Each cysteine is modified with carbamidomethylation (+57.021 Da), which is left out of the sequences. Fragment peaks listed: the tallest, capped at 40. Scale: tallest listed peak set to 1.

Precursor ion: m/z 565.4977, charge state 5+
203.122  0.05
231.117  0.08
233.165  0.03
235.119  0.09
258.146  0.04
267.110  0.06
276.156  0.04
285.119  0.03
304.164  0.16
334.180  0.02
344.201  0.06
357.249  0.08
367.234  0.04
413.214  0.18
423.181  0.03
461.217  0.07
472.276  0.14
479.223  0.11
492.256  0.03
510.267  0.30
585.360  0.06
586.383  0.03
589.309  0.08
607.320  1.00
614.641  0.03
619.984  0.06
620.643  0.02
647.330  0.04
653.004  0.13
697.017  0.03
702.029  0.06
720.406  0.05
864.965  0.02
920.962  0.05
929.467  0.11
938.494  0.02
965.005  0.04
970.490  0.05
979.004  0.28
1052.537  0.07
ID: NNGHLIEGDRPNRGEVVVFIPPHEK, 90%
PTMs: none | Molecular formula: C124H195N39O37 | Monoisotopic mass: 2822.4576 Da | Intensity explained: 75% | Bonds covered: 7 of 24 | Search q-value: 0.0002 | Protein: Signal peptidase I (lepB, A0AAE7ART3) | Location: 76-100 | Protein's organism: Helicobacter pylori | Precursor neutral mass: 2822.452 Da | Residues whose order the peaks leave open: N1-V17, E24-K25
Ions assigned: y2 at 276.156 | y3 at 413.214 | y4 at 510.267 | y5 at 607.320 | y5 2+ at 304.164 | y6 at 720.406 | b17 2+ at 929.467 | b17 3+ at 619.984 | b18 2+ at 979.004 | b18 3+ at 653.004 | b19 2+ at 1052.537 | b19 3+ at 702.029 | y2-H2O at 258.146 | y4-H2O at 492.256 | y5-H2O at 589.309 | b17-NH3 2+ at 920.962 | b18-NH3 2+ at 970.490 | int(PH) at 235.119 | int(HE) at 267.110 | int(PPHE) at 461.217

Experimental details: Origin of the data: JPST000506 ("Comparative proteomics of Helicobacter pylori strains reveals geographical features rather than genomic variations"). The sample: organism: Helicobacter pylori. Digestion: trypsin.